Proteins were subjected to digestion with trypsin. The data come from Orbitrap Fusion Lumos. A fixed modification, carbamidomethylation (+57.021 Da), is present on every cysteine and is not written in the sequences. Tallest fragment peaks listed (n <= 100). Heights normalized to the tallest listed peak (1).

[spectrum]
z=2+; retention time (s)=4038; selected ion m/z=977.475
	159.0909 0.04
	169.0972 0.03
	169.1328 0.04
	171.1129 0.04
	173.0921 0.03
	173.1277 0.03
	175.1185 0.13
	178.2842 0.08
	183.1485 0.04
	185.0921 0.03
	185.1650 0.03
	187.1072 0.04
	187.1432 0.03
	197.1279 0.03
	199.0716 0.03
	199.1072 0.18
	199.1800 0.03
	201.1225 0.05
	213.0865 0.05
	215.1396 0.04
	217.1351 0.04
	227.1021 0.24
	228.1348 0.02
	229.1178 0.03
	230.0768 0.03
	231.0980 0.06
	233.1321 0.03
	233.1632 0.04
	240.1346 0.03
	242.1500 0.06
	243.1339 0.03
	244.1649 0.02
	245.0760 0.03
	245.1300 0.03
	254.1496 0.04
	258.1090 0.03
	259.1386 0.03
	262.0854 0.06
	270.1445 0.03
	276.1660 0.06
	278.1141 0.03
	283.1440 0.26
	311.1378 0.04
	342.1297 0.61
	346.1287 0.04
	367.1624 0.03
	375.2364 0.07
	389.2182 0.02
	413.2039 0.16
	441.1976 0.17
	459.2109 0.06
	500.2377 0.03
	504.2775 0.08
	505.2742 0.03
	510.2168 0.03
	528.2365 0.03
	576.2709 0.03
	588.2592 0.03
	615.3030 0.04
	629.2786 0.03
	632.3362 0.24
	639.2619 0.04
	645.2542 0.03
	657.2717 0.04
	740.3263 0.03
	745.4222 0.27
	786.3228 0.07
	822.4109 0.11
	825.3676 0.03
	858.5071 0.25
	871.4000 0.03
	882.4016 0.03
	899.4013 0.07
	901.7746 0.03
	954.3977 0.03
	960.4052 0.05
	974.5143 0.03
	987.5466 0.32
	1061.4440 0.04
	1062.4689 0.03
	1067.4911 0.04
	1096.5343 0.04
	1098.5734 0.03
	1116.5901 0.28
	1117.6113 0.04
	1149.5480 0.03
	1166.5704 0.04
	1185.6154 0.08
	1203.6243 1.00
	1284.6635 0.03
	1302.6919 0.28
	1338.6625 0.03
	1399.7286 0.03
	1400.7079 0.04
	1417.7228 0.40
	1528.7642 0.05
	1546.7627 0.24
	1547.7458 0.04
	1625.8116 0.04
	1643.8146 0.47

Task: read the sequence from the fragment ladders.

The precursor ion (m/z 977.475, charge 2+) has a neutral mass of 1952.935 Da.

y series, read from the C-terminus, beginning at water plus a proton (19.018):
y1 175.1185: +156.1007 = R
y2 276.1660: +101.0475 = T
y3 375.2364: +99.0704 = V
y4 504.2775: +129.0411 = E
y5 632.3362: +128.0587 = Q
y6 745.4222: +113.0860 = L/I
y7 858.5071: +113.0849 = L/I
y8 987.5466: +129.0395 = E
y9 1116.5901: +129.0435 = E
y10 1203.6243: +87.0342 = S
y11 1302.6919: +99.0676 = V
y12 1417.7228: +115.0309 = D
y13 1546.7627: +129.0399 = E
y14 1643.8146: +97.0519 = P
Last y -> MH+ (whole peptide): 310.13 = a gap consistent with F + Y

Result: <310.13>PEDVSEELLQEVTR, incomplete where a mass is shown. I and L are not distinguished.

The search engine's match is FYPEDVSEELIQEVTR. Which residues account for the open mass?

The gap of 310.13 is FY, calculated 310.132.
Its calculated mass is 1952.937 Da, and the precursor gives 1952.935.

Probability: 0.99
Annotated peaks: 169.0972 = int(VS-H2O), 173.1277 = int(VT-CO), 175.1185 = y_1, 187.1072 = int(VS), 199.1072 = int(PE-CO), 201.1225 = int(VT), 215.1396 = int(EL-CO), 227.1021 = int(PE), 229.1178 = int(EV), 242.1500 = int(IQ), 243.1339 = int(EL), 245.0760 = int(ED), 258.1090 = int(QE), 259.1386 = y_2-NH3, 276.1660 = y_2, 283.1440 = a_2, 311.1378 = b_2, 342.1297 = int(PED), 375.2364 = y_3, 441.1976 = int(PEDV), 459.2109 = int(SEEL), 504.2775 = y_4, 632.3362 = y_5, 657.2717 = int(PEDVSE), 745.4222 = y_6, 822.4109 = y_14(2+), 858.5071 = y_7, 987.5466 = y_8, 1098.5734 = y_9-H2O, 1116.5901 = y_9, 1185.6154 = y_10-H2O, 1203.6243 = y_10, 1302.6919 = y_11, 1417.7228 = y_12, 1528.7642 = y_13-H2O, 1546.7627 = y_13, 1625.8116 = y_14-H2O, 1643.8146 = y_14